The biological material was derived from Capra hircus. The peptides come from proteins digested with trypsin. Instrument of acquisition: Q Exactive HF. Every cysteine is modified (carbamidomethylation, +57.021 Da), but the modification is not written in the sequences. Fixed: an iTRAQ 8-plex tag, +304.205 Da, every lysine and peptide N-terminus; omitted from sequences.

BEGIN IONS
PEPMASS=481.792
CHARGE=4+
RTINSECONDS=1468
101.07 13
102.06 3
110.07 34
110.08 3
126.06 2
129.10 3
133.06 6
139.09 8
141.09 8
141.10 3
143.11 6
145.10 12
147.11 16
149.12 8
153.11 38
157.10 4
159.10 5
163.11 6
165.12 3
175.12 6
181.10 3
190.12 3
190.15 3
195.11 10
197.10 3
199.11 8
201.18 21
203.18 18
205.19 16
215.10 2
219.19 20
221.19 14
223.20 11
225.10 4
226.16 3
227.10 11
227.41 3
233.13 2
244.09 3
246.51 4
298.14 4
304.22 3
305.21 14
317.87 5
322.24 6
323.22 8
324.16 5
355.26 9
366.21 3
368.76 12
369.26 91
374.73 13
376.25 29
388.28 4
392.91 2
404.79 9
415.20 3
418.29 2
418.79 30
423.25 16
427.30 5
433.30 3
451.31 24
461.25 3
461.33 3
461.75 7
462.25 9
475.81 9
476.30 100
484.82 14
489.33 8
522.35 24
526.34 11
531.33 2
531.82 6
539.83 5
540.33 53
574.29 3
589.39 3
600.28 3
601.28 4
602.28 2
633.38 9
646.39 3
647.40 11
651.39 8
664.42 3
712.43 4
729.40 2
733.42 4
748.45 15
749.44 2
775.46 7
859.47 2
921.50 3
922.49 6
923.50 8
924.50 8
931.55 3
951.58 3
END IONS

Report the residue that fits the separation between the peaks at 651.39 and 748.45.
The gap amounts to 97.06; the matching residue is proline (P) at residue mass 97.05.

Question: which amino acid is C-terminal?
K (lysine).

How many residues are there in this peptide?
The peptide is 9 residues long.

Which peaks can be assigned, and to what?
451.31: y1, 226.16: y1++, 522.35: y2, 651.39: y3, 748.45: y4, 374.73: y4++, 423.25: y5++, 369.26: b1++, 418.79: b2++, 951.58: b3, 476.30: b3++, 540.33: b4++, 433.30: y1-H2O, 633.38: y3-H2O, 366.21: y4-NH3++, 531.33: b4-H2O++, 531.82: b4-NH3++, 298.14: PEA internal, 324.16: PPE internal, 101.07: imm Q, 102.06: imm E, 305.21: intact tag

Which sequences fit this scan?
KVDQPPEAK (0.99)